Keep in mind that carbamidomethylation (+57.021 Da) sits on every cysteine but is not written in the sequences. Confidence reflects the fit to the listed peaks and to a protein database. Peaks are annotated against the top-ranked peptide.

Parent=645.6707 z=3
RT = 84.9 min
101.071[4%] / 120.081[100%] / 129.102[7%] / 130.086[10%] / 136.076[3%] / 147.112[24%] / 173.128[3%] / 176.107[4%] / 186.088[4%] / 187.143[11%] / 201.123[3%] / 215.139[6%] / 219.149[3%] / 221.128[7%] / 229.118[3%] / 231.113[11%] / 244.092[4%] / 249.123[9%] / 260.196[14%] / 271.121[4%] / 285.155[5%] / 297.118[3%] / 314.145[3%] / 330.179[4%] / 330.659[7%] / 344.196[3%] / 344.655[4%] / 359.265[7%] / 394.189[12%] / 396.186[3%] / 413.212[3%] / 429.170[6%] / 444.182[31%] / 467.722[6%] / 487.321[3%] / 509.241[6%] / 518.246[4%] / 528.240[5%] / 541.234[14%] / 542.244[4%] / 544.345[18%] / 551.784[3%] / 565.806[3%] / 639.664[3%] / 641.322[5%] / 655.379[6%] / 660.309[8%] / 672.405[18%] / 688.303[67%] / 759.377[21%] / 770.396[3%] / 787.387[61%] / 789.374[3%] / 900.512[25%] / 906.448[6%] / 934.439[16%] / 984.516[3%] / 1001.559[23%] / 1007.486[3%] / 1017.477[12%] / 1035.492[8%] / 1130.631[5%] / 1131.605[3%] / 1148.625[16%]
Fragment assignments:
147.11,y1
260.20,y2
359.27,y3
487.32,y4
544.35,y5
672.41,y6
900.51,y8
1001.56,y9
1148.63,y10
444.18,b4
541.23,b5
271.12,b5++
688.30,b6
344.66,b6++
394.19,b7++
934.44,b8
467.72,b8++
1035.49,b9
518.25,b9++
129.10,y1-H2O
130.09,y1-NH3
655.38,y6-NH3
770.40,y7-NH3
1131.61,y10-NH3
1017.48,b9-H2O
509.24,b9-H2O++
660.31,a6
906.45,a8
1007.49,a9
639.66,prec-H2O+++
186.09,QG internal
187.14,TL-CO internal
201.12,LD-CO internal
215.14,TL internal
221.13,FT-CO internal
229.12,LD internal
231.11,FT-H2O internal
244.09,DQ internal
249.12,FT internal
285.16,GQV internal
314.15,QGQ internal
344.20,PFV internal
413.21,QGQV internal
429.17,DQGQ internal
101.07,imm(Q)
120.08,imm(F)
Candidate: DRGDPFVFTLDQGQVIK (prob. 99%)
Elemental formula: C87H135N23O27; Error: +0.3 ppm; Bond coverage: 12 of 16; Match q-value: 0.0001; Organism: Marchantia polymorpha; Precursor neutral mass: 1933.990 Da; Order not shown by the fragments: D1-D4, L10-D11

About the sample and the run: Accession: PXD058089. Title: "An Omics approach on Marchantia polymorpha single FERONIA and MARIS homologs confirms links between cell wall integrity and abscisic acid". In terms of species, the sample is from Marchantia polymorpha. Conditions of this sample: run type: fraction series; material: thallus with rhizoids; pooled conditions: Tak-1, Tak-2, Mpfer-1, Mpmri-1; extract: strong cation exchange fractionation; fraction: SCX fraction 6. For digestion, trypsin was used. Instrument and fragmentation method: Q Exactive Plus, HCD.